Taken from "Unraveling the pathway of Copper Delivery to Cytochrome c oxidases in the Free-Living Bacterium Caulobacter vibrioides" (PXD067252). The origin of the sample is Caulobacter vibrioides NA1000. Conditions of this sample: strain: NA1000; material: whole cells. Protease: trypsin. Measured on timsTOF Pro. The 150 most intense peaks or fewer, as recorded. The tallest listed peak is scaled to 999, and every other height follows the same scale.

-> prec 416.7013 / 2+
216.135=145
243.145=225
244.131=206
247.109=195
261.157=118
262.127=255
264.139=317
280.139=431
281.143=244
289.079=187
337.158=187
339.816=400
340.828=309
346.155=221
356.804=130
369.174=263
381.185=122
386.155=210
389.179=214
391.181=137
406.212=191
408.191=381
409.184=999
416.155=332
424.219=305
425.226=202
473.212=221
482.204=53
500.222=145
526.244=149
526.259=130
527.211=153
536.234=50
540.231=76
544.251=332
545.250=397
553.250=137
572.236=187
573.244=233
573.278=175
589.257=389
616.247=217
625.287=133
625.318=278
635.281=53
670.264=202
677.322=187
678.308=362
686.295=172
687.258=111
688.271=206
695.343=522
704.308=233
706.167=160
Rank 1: HAAEYNK (0.98)
Modified residues: none
Precursor mass error: +0.6 ppm
Cleavages seen: 5 of 6
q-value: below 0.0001
Species: Caulobacter vibrioides
Residues the ladder does not order: none
Assigned peaks: 243.145 y2-H2O, 244.131 y2-NH3, 261.157 y2, 262.127 b3-H2O, 280.139 b3, 391.181 b4-H2O, 406.212 y3-H2O, 408.191 p-NH3^2+, 409.184 b4, 424.219 y3, 536.234 y4-NH3, 544.251 a5, 572.236 b5, 677.322 y6-H2O, 678.308 y6-NH3, 686.295 b6, 695.343 y6